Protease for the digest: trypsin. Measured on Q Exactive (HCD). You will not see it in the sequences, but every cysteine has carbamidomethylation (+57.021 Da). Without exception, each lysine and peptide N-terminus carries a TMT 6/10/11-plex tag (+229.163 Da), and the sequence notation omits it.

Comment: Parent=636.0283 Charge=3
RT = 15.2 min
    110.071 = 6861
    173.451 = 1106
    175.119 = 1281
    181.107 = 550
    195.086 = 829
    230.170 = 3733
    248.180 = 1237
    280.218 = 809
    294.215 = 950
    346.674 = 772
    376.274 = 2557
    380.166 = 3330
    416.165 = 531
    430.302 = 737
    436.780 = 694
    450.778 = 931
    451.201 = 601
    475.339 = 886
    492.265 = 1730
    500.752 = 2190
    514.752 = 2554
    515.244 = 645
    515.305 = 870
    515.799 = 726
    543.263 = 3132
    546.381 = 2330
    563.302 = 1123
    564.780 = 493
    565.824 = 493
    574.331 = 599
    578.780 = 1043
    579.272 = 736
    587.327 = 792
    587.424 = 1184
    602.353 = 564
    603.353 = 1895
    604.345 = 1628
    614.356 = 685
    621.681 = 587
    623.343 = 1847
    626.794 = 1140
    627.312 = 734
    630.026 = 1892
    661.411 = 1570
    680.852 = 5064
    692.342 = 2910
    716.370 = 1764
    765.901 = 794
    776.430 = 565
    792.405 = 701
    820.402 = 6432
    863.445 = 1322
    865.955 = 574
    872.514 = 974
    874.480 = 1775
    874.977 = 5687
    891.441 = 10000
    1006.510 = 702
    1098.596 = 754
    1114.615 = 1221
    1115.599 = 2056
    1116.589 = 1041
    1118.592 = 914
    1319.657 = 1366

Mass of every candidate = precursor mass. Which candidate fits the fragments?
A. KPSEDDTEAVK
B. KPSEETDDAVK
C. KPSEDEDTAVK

Option B. Matches (b and y ions) = 11 for A, 16 for B and 11 for C.

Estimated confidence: very strong, 99%
Ion assignments: intact tag = 230.17 | b(1)^2 = 294.22 | y(1) = 376.27 | b(4)^2 = 450.78 | y(2) = 475.34 | b(5)^2 = 515.31 | y(3) = 546.38 | b(6)^2 = 565.82 | b(1) = 587.42 | b(7)^2 = 623.34 | p-18^3 = 630.03 | y(4) = 661.41 | b(8)^2 = 680.85 | b(9)^2 = 716.37 | b(10)^2 = 765.90 | y(5) = 776.43 | y(7) = 1006.51 | y(10) = 1319.66